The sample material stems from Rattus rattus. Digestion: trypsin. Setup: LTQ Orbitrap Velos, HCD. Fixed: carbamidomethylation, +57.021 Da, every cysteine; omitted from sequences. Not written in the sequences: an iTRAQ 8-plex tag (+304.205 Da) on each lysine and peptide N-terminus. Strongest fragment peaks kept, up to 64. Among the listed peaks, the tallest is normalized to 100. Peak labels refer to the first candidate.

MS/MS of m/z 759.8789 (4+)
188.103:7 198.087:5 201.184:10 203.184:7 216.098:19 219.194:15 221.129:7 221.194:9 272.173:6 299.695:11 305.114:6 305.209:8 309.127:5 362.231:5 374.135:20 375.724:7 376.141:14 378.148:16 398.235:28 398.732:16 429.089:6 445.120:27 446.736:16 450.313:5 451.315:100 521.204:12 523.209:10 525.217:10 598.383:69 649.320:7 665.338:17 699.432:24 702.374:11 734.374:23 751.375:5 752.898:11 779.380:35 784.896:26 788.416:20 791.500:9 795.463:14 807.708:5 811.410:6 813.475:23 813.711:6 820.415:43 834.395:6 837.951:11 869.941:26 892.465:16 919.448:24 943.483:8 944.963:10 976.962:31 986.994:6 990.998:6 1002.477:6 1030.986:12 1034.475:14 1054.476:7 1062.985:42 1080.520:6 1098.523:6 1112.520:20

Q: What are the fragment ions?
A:
451.32,y1+ +K
598.38,y2+ +F
299.70,y2++
699.43,y3+ +T
813.48,y4+ +N
362.23,b1+ +G
665.34,b4+ +STD
779.38,b5+ +N
892.47,b6+ +L
834.40,b12++
919.45,b14++ +AV
976.96,b15++ +D
1034.48,b16++ +D
1062.99,b17++ +G
1112.52,b18++ +V
795.46,y4-H2O+
398.24,y4-H2O++
398.73,y4-NH3++
991.00,y15-NH3++
1054.48,b17-NH3++
188.10,internal-NT-CO
198.09,internal-NT-H2O
216.10,internal-NT
305.21,whole tag

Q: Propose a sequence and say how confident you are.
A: GSTDNLM[Oxidation]DDIERAVDDGVNTFK
How sure: confident

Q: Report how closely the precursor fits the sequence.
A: The calculated m/z is 759.8815, so the error is -3.4 ppm.